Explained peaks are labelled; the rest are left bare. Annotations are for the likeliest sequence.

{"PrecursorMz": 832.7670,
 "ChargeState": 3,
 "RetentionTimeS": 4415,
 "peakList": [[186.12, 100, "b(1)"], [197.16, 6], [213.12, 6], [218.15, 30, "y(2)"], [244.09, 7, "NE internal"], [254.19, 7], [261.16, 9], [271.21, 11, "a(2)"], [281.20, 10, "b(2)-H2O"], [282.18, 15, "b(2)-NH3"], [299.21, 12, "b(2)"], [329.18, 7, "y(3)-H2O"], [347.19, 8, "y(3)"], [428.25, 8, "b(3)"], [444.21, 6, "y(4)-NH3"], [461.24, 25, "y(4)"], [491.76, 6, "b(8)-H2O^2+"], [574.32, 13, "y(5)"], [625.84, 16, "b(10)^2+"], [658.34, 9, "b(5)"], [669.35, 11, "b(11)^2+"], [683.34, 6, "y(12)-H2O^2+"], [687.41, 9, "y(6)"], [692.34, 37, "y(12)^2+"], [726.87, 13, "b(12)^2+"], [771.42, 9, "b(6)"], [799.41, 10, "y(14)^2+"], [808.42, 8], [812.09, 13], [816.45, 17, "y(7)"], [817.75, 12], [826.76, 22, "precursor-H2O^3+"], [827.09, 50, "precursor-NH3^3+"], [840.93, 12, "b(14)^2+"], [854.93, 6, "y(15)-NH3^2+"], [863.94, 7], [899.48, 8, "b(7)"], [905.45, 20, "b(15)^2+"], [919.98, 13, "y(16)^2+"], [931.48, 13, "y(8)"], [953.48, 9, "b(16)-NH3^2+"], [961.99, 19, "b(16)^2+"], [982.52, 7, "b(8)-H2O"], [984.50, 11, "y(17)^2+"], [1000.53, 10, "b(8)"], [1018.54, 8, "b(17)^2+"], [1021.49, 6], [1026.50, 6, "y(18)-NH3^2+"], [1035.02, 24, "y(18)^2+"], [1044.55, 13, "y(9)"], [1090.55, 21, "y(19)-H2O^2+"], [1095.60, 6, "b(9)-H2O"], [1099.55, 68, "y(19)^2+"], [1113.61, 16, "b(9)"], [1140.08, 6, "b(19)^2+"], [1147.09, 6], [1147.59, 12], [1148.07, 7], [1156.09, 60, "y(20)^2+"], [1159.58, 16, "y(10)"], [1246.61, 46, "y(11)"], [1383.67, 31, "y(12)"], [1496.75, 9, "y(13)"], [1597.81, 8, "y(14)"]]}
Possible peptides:
1) (cam)-KLETELQTLHSDLDELLNEAK 65%
2) K(cam)LETELQTLHSDLDELLNEAK 25%
These differ only in where the modification sits.
Taxon: Psylliodes chrysocephalus
Neutral mass: 2495.279 Da

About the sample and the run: The sample is from Psylliodes chrysocephalus. Experimental condition: material: whole body, adult females (pool of 4). Proteins were subjected to digestion with trypsin. Tandem mass spectra were obtained on Q Exactive by means of HCD fragmentation.